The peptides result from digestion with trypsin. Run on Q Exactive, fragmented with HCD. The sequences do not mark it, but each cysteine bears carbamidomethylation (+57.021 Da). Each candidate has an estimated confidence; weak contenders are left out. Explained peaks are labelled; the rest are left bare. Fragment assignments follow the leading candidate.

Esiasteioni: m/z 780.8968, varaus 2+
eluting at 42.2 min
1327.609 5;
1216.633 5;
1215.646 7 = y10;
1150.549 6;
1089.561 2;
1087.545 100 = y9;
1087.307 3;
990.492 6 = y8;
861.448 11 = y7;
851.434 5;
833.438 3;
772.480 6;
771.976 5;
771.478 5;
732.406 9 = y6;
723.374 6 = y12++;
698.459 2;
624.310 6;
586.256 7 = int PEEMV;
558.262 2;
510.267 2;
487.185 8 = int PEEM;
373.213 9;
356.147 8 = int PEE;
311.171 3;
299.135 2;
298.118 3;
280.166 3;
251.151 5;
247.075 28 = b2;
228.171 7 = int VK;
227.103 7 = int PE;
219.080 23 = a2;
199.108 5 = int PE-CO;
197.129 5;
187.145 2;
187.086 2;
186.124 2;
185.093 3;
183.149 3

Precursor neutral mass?
1559.779 Da, obtained as 2 × (m/z − 1.00728).

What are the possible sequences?
DMVKPEEMVVLDR [almost certain]

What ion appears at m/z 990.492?
Assignment for m/z 990.492: y8, i.e. the last 8 residues (EEMVVLDR), charge 1+.

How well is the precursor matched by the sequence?
The theoretical value, m/z 780.8917, yields a relative error of +6.6 ppm.